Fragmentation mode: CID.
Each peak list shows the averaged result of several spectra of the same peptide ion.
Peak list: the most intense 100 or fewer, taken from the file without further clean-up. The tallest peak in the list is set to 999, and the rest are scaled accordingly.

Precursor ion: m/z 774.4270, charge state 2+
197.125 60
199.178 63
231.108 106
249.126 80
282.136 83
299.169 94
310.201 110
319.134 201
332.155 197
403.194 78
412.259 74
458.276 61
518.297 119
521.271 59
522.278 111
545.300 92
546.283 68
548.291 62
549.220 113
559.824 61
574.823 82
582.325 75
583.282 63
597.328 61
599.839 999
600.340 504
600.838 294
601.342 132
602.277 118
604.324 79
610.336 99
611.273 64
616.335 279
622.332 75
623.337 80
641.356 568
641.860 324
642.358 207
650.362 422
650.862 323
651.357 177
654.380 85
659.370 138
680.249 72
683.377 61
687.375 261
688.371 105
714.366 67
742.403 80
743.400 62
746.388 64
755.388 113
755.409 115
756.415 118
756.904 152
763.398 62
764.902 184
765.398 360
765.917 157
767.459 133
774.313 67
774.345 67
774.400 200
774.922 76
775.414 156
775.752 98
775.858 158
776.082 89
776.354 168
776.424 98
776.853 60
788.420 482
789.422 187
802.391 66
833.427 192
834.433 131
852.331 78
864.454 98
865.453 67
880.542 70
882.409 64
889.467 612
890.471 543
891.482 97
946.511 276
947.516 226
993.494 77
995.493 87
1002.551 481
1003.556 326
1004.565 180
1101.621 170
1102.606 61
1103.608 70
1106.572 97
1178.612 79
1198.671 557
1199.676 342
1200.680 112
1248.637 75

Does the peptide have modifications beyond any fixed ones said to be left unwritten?
No modifications to list.

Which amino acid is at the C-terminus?
Tyrosine (Y).

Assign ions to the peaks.
599.839 y11++, 889.467 y8+, 641.356 b6-H2O+, 1198.671 y11+, 890.471 y8+ isotope, 600.340 y11++ isotope, 788.420 y7+, 1002.551 y9+, 650.362 y12++, 1199.676 y11+ isotope, 1003.556 y9+ isotope, 650.862 y12++ isotope, 600.838 y11++ 2nd isotope, 616.335 y5+, 687.375 y6+, 642.358 b6-H2O+ isotope, 319.134 y2+, 332.155 b3-H2O+, 789.422 y7+ isotope, 1004.565 y9+ 2nd isotope, 651.357 y12++ 2nd isotope, 1101.621 y10+, 659.370 b6+, 601.342 y11++ 3rd isotope, 518.297 a5+, 1200.680 y11+ 2nd isotope, 231.108 b2-H2O+, 688.371 y6+ isotope, 891.482 y8+ 2nd isotope, 545.300 y4+, 742.403 b7-H2O+, 1103.608 y10+ 2nd isotope, 546.283 b5+, 743.400 b7-H2O+ isotope, 1102.606 y10+ isotope, 197.125 internal-PV

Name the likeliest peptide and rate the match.
FTTPVLTTAAILHY, firm